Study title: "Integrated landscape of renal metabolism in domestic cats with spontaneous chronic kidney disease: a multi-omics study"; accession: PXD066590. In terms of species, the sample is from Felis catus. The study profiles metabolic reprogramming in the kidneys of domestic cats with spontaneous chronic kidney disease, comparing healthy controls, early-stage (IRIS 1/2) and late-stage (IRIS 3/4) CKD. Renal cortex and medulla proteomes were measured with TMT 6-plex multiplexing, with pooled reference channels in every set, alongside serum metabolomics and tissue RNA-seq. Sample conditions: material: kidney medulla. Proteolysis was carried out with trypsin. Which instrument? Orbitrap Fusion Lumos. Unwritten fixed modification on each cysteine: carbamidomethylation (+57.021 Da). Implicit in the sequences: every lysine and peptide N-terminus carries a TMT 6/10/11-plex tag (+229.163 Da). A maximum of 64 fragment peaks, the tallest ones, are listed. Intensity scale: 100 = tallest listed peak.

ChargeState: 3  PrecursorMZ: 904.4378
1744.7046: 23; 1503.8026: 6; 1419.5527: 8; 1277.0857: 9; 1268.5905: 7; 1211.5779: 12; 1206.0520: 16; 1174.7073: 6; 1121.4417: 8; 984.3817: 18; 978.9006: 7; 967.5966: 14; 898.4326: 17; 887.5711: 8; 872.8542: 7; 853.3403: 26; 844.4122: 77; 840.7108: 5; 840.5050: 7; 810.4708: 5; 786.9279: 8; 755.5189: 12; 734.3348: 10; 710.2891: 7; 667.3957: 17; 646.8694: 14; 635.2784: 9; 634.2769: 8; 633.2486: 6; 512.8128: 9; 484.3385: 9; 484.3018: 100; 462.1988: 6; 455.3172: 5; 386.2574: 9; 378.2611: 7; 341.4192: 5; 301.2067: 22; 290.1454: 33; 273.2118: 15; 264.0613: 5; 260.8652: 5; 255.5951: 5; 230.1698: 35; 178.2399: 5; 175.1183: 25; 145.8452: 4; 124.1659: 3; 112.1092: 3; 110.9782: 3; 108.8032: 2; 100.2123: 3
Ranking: {"APKPDGPGGGPGGSHMGGNYGDDR": 0.99}
Theoretical neutral mass: 2710.2924 Da | Intensity explained: 68% | Bonds covered: 12 of 23 | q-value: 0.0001 | Taxon: Felis catus | Residues whose order the peaks leave open: P2-K3, P4-D5, P7-G10, P11-G12, G13-S14, G17-Y20, G21-D22
Annotated peaks:
m/z 175.1183: y1
m/z 230.1698: intact tag
m/z 273.2118: a1
m/z 290.1454: y2
m/z 301.2067: b1
m/z 378.2611: b3^2
m/z 455.3172: int. PK
m/z 462.1988: y4
m/z 484.3018: b5^2
m/z 512.8128: b6^2
m/z 633.2486: y12^2
m/z 646.8694: b10^2
m/z 667.3957: int. PKPD
m/z 710.2891: y14^2
m/z 755.5189: b3
m/z 786.9279: b14-18^2
m/z 853.3403: y8
m/z 872.8542: y19^2
m/z 898.4326: precursor-18^3
m/z 967.5966: b5
m/z 978.9006: y21^2
m/z 984.3817: y9
m/z 1121.4417: y10
m/z 1206.0520: y23^2
m/z 1211.5779: b22^2
m/z 1744.7046: y19